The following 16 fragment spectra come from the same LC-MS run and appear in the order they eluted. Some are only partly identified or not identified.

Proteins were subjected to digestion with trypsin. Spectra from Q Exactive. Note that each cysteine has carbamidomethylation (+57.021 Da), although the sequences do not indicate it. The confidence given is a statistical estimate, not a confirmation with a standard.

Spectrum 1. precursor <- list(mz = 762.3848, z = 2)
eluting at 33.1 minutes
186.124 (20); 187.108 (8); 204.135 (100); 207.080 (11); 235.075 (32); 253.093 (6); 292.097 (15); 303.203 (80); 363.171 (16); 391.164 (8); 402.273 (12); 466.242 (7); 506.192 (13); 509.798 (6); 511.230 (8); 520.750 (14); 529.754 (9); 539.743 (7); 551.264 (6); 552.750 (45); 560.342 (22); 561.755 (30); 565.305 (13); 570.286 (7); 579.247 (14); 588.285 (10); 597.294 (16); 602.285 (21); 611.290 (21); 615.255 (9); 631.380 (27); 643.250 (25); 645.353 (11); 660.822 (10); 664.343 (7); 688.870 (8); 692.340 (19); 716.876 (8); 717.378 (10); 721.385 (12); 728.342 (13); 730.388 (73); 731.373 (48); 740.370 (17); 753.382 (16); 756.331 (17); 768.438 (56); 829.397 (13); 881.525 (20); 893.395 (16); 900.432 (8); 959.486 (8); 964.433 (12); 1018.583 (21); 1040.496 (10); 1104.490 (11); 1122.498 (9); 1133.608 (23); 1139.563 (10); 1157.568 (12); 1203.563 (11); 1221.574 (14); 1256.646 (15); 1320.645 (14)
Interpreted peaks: 204.135 (y(2)+ +GK), 303.203 (y(3)+ +V), 402.273 (y(4)+ +V), 560.342 (y(6)+ +GT), 631.380 (y(7)+ +A), 768.438 (y(8)+ +H), 881.525 (y(9)+ +I), 1018.583 (y(10)+ +H), 509.798 (y(10)++), 1133.608 (y(11)+ +D), 645.353 (y(13)++ +GV), 235.075 (b(2)+ +M(+31.99)A), 292.097 (b(3)+ +G), 391.164 (b(4)+ +V), 506.192 (b(5)+ +D), 643.250 (b(6)+ +H), 756.331 (b(7)+ +I), 893.395 (b(8)+ +H), 964.433 (b(9)+ +A), 511.230 (b(10)++ +G), 1122.498 (b(11)+ +T), 561.755 (b(11)++), 1221.574 (b(12)+ +V), 611.290 (b(12)++), 1320.645 (b(13)+ +V), 660.822 (b(13)++), 186.124 (y(2)-H2O+), 187.108 (y(2)-NH3+), 1104.490 (b(11)-H2O+), 552.750 (b(11)-H2O++), 1203.563 (b(12)-H2O+), 602.285 (b(12)-H2O++), 207.080 (a(2)+), 363.171 (a(4)+), 615.255 (a(6)+), 728.342 (a(7)+), 753.382 (precursor-H2O++), 253.093 (int. DH)
Ranked matches:
1. M(+31.99)AGVDHIHAGTVVGK (confidence 85%)
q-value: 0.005
Precursor neutral mass: 1522.755 Da

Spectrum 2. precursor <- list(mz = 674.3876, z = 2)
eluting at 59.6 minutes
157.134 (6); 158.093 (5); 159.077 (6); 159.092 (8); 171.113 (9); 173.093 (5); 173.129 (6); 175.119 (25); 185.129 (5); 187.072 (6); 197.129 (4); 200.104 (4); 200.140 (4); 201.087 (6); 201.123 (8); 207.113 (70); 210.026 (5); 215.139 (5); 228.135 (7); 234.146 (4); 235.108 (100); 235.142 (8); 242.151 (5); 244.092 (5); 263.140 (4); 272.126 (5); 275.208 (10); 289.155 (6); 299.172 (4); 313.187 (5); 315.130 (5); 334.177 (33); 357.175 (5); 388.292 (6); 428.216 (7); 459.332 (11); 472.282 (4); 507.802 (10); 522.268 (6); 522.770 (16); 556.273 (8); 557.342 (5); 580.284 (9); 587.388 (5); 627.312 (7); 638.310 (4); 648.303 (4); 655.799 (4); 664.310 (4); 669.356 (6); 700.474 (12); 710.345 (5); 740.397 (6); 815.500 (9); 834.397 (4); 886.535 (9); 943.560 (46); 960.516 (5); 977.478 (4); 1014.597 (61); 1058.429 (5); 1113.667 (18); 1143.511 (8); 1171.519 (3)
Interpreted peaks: 275.208 (y(2)+ +KK), 388.292 (y(3)+ +L), 459.332 (y(4)+ +A), 587.388 (y(5)+ +Q), 700.474 (y(6)+ +L), 815.500 (y(7)+ +D), 886.535 (y(8)+ +A), 943.560 (y(9)+ +G), 472.282 (y(9)++), 1014.597 (y(10)+ +A), 507.802 (y(10)++), 1113.667 (y(11)+ +V), 235.108 (b(2)+ +AY), 334.177 (b(3)+ +V), 648.303 (b(7)+), 207.113 (a(2)+), 157.134 (int. AL-CO), 159.077 (int. AD-CO), 171.113 (int. VA), 185.129 (int. AL), 187.072 (int. AD), 200.104 (int. QA), 228.135 (int. VAG), 235.142 (int. YV-CO), 242.151 (int. LQ), 244.092 (int. GAD), 263.140 (int. YV), 299.172 (int. VAGA), 313.187 (int. LQA), 315.130 (int. AGAD), 357.175 (int. DLQ), 428.216 (int. ADLQ)
Ranked matches:
1. AYVAGADLQALKK (confidence 99%)
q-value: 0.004
Precursor neutral mass: 1346.761 Da

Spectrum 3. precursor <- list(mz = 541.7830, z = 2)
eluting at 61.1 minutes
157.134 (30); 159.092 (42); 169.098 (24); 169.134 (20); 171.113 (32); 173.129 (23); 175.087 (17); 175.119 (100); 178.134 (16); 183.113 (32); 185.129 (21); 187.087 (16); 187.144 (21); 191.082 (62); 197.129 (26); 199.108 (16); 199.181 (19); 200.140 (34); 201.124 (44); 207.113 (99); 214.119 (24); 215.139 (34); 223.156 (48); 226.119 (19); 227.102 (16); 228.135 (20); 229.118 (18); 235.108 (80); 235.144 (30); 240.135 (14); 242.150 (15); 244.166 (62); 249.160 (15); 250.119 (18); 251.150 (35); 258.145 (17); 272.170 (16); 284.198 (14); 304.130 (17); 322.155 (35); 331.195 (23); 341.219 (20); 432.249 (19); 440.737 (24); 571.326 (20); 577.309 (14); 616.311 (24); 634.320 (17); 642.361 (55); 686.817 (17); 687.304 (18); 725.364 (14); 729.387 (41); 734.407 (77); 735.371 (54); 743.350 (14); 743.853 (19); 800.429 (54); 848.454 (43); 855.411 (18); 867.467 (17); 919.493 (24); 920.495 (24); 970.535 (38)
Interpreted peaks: 244.166 (y(2)+ +PK), 331.195 (y(3)+ +S), 432.249 (y(4)+ +T), 634.320 (y(5)+ +W(+15.99)), 735.371 (y(6)+ +T), 848.454 (y(7)+ +I), 919.493 (y(8)+ +A), 235.108 (b(2)+ +YA), 616.311 (y(5)-H2O+), 207.113 (a(2)+), 159.092 (imm W), 920.495 (y(8)+ iso1)
Ranked matches:
1. YAITW(+15.99)TSPK (confidence 90%)
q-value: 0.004
Precursor neutral mass: 1081.551 Da

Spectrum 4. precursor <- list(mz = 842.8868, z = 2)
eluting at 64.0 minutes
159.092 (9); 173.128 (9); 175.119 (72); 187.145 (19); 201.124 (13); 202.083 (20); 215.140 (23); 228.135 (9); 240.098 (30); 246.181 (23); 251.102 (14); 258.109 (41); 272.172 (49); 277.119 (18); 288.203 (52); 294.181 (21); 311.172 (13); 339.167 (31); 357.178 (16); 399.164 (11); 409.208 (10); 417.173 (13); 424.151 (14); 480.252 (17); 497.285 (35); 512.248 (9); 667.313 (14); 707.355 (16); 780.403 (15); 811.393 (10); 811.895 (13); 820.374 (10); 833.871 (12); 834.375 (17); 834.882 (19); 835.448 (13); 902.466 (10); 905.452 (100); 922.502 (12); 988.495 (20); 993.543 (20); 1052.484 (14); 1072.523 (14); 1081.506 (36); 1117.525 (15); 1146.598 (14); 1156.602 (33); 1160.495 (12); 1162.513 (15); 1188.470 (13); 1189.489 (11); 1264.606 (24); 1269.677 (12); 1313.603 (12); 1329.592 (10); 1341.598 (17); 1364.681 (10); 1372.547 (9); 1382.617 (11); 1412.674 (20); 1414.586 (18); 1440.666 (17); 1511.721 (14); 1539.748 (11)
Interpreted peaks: 175.119 (y(1)+ +R), 707.355 (y(7)+), 905.452 (y(9)+ +PT), 1052.484 (y(10)+ +M(+15.99)), 258.109 (b(2)+ +EQ), 357.178 (b(3)+ +V), 988.495 (y(10)-CH4SO+), 1264.606 (y(12)-CH4SO+), 240.098 (b(2)-H2O+), 339.167 (b(3)-H2O+), 834.375 (precursor-NH3++), 834.882 (precursor-NH3++ iso1)
Ranked matches:
1. EQVFEM(+15.99)PTGGAAIM(+31.99)R (confidence 35%)
Precursor neutral mass: 1683.759 Da

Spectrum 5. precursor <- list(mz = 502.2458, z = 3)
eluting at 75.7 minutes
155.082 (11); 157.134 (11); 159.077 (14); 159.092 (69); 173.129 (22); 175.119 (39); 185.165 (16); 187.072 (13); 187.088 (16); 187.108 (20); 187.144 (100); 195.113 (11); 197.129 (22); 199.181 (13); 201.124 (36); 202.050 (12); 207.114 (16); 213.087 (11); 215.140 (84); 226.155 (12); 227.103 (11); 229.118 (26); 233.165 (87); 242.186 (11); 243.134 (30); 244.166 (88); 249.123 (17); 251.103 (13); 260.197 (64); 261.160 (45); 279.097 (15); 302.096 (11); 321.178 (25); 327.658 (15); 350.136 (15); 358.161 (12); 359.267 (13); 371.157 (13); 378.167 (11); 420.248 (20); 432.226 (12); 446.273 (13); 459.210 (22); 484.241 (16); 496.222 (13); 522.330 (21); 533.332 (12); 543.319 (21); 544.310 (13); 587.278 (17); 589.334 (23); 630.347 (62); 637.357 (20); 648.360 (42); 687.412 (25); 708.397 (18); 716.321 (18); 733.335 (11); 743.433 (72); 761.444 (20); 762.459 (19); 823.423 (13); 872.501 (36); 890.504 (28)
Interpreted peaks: 260.197 (y(2)+ +IK), 359.267 (y(3)+ +V), 522.330 (y(4)+ +Y), 637.357 (y(5)+ +D), 708.397 (y(6)+ +A), 823.423 (y(7)+ +D), 496.222 (b(4)+), 242.186 (y(2)-H2O+), 432.226 (b(4)-CH4SO+), 733.335 (b(6)-CH4SO+), 159.092 (imm W)
Ranked matches:
1. KM(+15.99)GYWDADYVIK (confidence 85%)
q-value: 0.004
Precursor neutral mass: 1503.716 Da

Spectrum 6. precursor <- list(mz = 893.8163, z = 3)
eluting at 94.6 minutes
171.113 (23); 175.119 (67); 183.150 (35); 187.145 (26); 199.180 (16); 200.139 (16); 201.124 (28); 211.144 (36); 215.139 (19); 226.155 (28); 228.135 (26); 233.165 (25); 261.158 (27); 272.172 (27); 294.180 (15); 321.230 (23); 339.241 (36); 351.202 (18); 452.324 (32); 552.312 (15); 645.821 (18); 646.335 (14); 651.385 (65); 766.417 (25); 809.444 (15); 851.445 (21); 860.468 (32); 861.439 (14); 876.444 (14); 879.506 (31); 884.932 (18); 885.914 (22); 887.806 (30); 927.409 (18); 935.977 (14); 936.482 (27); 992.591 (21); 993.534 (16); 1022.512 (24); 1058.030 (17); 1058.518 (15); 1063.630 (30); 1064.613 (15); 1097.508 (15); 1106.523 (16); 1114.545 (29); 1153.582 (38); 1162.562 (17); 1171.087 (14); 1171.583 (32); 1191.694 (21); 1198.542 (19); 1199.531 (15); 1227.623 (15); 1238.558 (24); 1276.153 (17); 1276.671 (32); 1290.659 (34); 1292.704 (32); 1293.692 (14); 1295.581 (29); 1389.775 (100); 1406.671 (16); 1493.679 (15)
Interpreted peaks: none made
Ranked matches: no confident match
Precursor neutral mass: 2678.427 Da

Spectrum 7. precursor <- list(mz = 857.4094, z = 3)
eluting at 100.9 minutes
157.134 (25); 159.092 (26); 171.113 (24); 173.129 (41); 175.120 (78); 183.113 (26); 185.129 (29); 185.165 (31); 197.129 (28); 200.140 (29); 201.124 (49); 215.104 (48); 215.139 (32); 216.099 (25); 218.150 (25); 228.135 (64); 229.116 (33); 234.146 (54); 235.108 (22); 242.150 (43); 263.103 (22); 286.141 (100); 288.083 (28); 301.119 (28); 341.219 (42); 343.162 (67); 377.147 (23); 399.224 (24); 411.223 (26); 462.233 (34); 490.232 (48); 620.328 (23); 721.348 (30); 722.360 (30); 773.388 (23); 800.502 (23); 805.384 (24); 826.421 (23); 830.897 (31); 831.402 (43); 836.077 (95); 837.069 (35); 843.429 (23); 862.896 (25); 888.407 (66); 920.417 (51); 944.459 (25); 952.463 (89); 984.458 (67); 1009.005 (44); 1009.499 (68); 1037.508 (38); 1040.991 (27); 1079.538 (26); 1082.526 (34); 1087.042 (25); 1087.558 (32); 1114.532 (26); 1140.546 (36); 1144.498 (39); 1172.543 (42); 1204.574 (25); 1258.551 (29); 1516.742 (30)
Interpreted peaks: 175.120 (y(1)+ +R), 805.384 (y(12)++), 862.896 (y(13)++ +D), 920.417 (y(14)++ +D), 984.458 (y(15)++ +K), 1040.991 (y(16)++ +L), 1114.532 (y(17)++ +F), 228.135 (b(3)+ +GGL), 343.162 (b(4)+ +D), 490.232 (b(5)+ +F), 200.140 (a(3)+), 462.233 (a(5)+), 286.141 (int. GLD), 159.092 (imm W)
Ranked matches:
1. GGLDFLKDDENINSQPFMRW(+31.99)R (confidence 15%)
2. GGLDFLKDDENINSQPFM(+31.99)RWR (confidence 15%)
The fragments leave the site open.
Precursor neutral mass: 2569.206 Da

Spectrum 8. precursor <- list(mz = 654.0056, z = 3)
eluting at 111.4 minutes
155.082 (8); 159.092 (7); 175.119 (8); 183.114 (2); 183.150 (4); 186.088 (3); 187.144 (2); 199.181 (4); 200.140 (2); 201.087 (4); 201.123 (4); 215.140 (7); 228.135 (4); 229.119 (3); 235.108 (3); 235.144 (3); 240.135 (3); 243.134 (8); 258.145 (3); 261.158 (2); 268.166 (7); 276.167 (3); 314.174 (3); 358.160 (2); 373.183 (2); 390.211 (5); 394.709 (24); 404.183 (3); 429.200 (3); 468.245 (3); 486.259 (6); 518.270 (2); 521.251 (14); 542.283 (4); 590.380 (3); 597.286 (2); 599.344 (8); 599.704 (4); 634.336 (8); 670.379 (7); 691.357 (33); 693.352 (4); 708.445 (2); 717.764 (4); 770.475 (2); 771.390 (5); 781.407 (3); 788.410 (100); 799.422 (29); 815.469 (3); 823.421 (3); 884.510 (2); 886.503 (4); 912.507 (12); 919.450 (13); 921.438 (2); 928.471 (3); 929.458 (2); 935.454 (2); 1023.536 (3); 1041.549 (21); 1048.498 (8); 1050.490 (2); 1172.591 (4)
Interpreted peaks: none made
Ranked matches: none found
Precursor neutral mass: 1958.995 Da

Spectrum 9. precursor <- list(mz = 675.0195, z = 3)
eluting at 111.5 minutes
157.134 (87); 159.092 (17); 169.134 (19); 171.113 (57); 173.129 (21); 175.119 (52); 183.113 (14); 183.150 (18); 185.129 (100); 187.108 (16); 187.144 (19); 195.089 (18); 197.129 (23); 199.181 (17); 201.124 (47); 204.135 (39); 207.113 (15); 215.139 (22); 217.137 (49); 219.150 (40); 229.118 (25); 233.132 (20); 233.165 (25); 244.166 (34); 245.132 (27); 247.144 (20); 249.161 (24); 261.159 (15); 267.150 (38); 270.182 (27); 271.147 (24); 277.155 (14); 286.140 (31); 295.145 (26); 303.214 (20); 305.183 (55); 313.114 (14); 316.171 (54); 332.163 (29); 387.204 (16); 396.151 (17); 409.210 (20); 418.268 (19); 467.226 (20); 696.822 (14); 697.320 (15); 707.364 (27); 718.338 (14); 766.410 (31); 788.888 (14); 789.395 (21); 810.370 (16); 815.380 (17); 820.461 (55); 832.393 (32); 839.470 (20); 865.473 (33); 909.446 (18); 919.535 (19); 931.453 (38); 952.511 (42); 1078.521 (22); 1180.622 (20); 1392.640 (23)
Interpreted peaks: 204.135 (y(2)+ +GK), 305.183 (y(3)+ +T), 418.268 (y(4)+ +L), 185.129 (b(2)+ +LA), 316.171 (b(3)+ +M), 187.108 (y(2)-NH3+), 201.124 (y(4)-NH3++), 1392.640 (y(12)-H2O+), 696.822 (y(12)-H2O++), 697.320 (y(12)-NH3++), 788.888 (y(14)-H2O++), 157.134 (a(2)+), 387.204 (int. AMIA), 789.395 (y(14)-H2O++ iso1)
Ranked matches:
1. LAMIAISGM(+31.99)THHYFLTGK (confidence 40%)
Precursor neutral mass: 2022.037 Da

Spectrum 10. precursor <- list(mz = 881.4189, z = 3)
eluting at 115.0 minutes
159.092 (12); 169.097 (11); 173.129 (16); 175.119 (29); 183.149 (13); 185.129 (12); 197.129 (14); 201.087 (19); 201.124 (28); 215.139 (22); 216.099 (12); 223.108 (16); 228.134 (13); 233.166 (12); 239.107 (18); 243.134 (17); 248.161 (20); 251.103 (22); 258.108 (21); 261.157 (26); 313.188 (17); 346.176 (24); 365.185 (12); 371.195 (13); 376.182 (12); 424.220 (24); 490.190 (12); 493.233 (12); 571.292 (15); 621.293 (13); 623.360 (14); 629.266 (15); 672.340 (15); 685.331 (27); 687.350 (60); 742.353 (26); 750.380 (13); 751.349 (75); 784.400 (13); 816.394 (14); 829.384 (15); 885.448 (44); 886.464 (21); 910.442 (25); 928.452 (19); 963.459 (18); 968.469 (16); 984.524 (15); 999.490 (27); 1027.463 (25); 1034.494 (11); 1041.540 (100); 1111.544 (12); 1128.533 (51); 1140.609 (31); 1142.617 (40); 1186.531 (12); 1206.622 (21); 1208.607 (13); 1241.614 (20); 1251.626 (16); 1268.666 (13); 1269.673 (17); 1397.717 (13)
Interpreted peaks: none made
Ranked matches: unknown
Precursor neutral mass: 2641.235 Da

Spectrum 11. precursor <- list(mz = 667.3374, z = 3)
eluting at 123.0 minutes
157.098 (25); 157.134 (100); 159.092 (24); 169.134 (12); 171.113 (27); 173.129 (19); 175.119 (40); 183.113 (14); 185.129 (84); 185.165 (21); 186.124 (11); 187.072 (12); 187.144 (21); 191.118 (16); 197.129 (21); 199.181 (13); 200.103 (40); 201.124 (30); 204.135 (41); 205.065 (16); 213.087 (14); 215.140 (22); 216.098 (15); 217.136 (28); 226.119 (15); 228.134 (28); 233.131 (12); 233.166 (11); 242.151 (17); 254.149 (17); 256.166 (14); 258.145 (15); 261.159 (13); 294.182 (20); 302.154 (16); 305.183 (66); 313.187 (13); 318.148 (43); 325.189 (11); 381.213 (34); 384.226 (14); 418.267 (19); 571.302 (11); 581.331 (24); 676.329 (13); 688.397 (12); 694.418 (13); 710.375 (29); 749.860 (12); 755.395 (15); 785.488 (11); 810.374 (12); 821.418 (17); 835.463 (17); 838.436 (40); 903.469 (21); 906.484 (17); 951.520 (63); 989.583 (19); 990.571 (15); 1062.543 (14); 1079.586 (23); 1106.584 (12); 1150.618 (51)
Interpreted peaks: 204.135 (y(2)+ +GK), 305.183 (y(3)+ +T), 418.267 (y(4)+ +L), 694.418 (y(6)+ +YL), 676.329 (y(12)++), 749.860 (y(13)++ +F), 185.129 (b(2)+ +LA), 186.124 (y(2)-H2O+), 201.124 (y(4)-NH3++), 157.134 (a(2)+)
Ranked matches:
1. LAMIAFGGMM(+15.99)QHYLLTGK via the M+2 peak (confidence 75%)
2. LAMIAFGGM(+15.99)MQHYLLTGK via the M+2 peak (confidence 10%)
3. LAMIAFGGMMQH(+15.99)YLLTGK via the M+2 peak (confidence 5%)
The fragments leave the site open.
Precursor neutral mass: 1998.990 Da (M+2 peak)

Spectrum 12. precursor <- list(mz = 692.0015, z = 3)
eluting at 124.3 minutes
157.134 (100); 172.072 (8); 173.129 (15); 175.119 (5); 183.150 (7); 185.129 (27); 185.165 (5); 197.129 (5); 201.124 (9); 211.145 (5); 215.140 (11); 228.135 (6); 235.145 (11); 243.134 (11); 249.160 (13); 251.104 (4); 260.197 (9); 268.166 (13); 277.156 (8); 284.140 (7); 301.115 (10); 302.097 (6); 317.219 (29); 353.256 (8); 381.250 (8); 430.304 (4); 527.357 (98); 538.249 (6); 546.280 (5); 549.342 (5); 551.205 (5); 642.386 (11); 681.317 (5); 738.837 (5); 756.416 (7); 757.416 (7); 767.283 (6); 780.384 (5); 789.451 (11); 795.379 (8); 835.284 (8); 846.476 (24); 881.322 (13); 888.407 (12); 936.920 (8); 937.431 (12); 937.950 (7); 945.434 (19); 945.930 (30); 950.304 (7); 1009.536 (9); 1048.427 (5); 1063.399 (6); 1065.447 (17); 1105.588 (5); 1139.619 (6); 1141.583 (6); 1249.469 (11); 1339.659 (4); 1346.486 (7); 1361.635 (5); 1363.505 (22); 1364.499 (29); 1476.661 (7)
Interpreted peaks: 538.249 (y(4)+), 780.384 (y(6)+ +LE), 235.145 (a(2)+)
Ranked matches:
1. VYGLDQ(+0.98)VM(+15.99)AGELLEFEDK via the M+1 peak (confidence 35%)
2. VYGLDQVM(+15.99)AGELLEFEDK via the M+2 peak (confidence 15%)
A deamidated peptide is hard to tell from a heavier isotope of the unmodified one.
Precursor neutral mass: 2072.983 Da (M+1 peak)

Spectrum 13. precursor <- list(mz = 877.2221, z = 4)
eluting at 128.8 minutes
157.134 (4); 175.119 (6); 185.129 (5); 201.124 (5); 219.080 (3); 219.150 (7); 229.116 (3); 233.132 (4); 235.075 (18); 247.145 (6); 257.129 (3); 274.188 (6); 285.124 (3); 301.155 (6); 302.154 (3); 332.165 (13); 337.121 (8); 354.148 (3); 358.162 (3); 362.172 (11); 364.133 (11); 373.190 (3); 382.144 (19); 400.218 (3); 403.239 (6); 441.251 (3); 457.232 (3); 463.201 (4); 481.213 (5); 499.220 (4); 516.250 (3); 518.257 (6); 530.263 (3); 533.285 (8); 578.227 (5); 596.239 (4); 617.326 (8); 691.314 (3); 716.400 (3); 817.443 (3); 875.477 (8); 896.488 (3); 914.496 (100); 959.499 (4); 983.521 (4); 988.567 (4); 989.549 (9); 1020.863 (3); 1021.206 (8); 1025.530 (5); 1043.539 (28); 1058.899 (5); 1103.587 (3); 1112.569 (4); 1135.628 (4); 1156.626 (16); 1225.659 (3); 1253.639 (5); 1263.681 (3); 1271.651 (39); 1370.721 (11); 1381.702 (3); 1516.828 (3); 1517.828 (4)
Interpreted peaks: none made
Ranked matches: no peptide assigned
Precursor neutral mass: 3504.859 Da

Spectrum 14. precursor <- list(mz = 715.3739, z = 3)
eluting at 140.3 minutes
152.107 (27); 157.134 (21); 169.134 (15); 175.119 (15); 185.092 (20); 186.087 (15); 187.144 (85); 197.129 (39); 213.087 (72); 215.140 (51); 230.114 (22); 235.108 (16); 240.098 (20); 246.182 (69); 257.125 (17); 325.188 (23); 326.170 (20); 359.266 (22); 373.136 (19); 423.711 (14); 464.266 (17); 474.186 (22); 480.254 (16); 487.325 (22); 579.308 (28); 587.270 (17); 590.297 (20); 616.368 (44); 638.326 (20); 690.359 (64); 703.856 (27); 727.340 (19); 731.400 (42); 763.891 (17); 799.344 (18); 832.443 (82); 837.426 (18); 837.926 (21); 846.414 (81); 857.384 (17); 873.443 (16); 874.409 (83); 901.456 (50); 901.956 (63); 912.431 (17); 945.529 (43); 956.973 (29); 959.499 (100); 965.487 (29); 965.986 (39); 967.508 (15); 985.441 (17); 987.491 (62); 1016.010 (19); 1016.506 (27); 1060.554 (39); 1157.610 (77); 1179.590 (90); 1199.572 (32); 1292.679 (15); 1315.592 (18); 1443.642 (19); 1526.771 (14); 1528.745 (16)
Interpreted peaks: none made
Ranked matches: none found
Precursor neutral mass: 2143.100 Da

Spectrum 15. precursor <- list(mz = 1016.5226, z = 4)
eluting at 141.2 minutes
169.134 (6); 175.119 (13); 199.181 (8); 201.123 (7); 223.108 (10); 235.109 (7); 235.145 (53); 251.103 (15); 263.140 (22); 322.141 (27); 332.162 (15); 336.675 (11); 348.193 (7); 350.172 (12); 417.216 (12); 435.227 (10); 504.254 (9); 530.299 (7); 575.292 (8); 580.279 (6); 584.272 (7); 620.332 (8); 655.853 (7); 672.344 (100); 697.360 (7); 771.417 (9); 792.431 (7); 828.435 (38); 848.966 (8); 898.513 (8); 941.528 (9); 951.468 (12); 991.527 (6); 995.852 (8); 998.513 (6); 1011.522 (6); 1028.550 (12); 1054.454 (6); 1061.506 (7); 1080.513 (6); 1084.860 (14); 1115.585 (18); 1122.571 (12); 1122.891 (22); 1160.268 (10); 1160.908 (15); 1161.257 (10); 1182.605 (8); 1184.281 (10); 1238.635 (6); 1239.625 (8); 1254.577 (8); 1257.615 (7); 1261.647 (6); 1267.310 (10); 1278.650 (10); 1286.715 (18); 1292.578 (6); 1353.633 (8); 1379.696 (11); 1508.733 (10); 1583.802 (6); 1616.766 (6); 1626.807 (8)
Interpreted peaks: 175.119 (y(1)+ +R), 417.216 (y(4)+ +GNA), 504.254 (y(5)+ +S), 575.292 (y(6)+ +A), 672.344 (y(7)+ +P), 336.675 (y(7)++), 771.417 (y(8)+ +V), 828.435 (y(9)+ +G), 941.528 (y(10)+ +L), 1028.550 (y(11)+ +S), 1115.585 (y(12)+ +S), 1278.650 (y(13)+ +Y), 1379.696 (y(14)+ +T), 1508.733 (y(15)+ +E), 1182.605 (y(22)++), 1122.891 (y(32)+++), 1184.281 (y(34)+++ +AL), 1238.635 (y(35)+++ +Y), 263.140 (b(2)+ +YV), 350.172 (b(3)+ +S), 584.272 (b(5)+ +YA), 697.360 (b(6)+ +L), 1011.522 (y(11)-NH3+), 332.162 (b(3)-H2O+), 792.431 (b(7)-H2O+), 235.145 (a(2)+), 201.123 (int. LS), 223.108 (int. SY-CO), 235.109 (int. YA), 251.103 (int. SY), 322.141 (int. SYA), 348.193 (int. YAL), 435.227 (int. SYAL)
Ranked matches:
1. YVSYALLSGDSSVLEDRCLNGLK(+14.02)ETYSSLGVPASGNAR (confidence 20%)
2. YVSYALLSGDSSVLEDR(+14.02)CLNGLKETYSSLGVPASGNAR (confidence 20%)
3. YVSYALLSGD(+14.02)SSVLEDRCLNGLKETYSSLGVPASGNAR (confidence 20%)
4. YVSYALLSGDSSVLED(+14.02)RCLNGLKETYSSLGVPASGNAR (confidence 15%)
The fragments leave the site open.
Precursor neutral mass: 4062.061 Da

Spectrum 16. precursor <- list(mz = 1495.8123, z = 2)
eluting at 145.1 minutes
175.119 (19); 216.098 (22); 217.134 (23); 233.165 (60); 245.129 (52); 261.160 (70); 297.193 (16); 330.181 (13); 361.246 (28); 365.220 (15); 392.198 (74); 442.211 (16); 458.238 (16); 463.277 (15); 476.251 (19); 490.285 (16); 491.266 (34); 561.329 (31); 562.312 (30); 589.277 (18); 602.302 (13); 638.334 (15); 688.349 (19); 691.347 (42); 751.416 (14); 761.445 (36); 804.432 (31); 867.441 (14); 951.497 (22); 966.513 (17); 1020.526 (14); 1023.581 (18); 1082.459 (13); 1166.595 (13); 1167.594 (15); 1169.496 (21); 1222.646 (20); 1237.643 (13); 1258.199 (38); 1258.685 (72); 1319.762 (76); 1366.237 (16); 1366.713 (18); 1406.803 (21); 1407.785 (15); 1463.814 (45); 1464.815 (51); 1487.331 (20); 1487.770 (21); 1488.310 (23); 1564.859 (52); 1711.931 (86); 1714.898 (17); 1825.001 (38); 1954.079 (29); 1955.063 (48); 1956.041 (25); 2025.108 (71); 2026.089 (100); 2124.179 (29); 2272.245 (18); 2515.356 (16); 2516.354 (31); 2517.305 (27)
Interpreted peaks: 361.246 (y(3)+ +TIK), 490.285 (y(4)+ +E), 561.329 (y(5)+ +A), 761.445 (y(7)+ +SL), 1023.581 (y(9)+ +YV), 1319.762 (y(12)+ +PGK(+14.02)), 1406.803 (y(13)+ +S), 1463.814 (y(14)+ +G), 1564.859 (y(15)+ +T), 1711.931 (y(16)+ +F), 1825.001 (y(17)+ +I), 1954.079 (y(18)+ +E), 2025.108 (y(19)+ +A), 2124.179 (y(20)+ +V), 2515.356 (y(23)+ +PFF), 1258.199 (y(23)++), 261.160 (b(2)+ +FL), 476.251 (b(4)+ +SQ), 867.441 (b(7)+ +PFF), 966.513 (b(8)+ +V), 1166.595 (b(10)+ +AE), 330.181 (b(3)-H2O+), 458.238 (b(4)-H2O+), 1020.526 (b(9)-NH3+), 233.165 (a(2)+), 216.098 (int. SQ), 217.134 (int. PF-CO), 245.129 (int. PF), 297.193 (int. PGK(+14.02)), 392.198 (int. PFF), 491.266 (int. PFFV), 691.347 (int. PFFVAE), 1167.594 (b(10)+ iso1), 1464.815 (y(14)+ iso1), 2516.354 (y(23)+ iso1)
Ranked matches:
1. FLSQPFFVAEIFTGSPGK(+14.02)YVSLAETIK (confidence 85%)
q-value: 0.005
Precursor neutral mass: 2989.610 Da